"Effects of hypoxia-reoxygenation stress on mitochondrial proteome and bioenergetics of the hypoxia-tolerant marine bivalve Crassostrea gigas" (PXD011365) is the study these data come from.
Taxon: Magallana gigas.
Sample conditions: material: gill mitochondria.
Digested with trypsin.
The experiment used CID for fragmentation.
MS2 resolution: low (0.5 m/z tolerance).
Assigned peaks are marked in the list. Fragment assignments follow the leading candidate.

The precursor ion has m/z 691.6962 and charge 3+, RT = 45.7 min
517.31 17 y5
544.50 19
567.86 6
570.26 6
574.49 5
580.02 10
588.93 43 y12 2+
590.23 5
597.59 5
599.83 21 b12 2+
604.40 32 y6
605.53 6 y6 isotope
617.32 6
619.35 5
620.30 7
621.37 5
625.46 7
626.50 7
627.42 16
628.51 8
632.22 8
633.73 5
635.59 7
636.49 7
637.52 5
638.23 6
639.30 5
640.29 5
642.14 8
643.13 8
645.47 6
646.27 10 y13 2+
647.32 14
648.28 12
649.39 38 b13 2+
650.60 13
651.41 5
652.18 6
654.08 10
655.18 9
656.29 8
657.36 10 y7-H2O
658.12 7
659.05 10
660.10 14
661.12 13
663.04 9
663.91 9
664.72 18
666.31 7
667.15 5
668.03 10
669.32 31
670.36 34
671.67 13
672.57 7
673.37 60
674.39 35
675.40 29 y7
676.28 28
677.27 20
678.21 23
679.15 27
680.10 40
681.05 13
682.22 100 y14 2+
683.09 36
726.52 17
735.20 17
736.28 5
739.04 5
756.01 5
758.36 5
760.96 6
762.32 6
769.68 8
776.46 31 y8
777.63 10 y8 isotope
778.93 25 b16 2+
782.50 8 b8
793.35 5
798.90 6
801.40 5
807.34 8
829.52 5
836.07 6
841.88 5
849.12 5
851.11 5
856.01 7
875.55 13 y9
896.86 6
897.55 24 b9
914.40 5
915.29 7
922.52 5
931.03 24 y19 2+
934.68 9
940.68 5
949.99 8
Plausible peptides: {"VLVGKVDADPGM(ox)VTASGDGLR": "very strong"}
Modifications: oxidation on M12
Elemental formula: C87H149N25O31S
Calculated mass: 2072.0572 Da
Explained intensity: 33%
Bond coverage: 9 of 20
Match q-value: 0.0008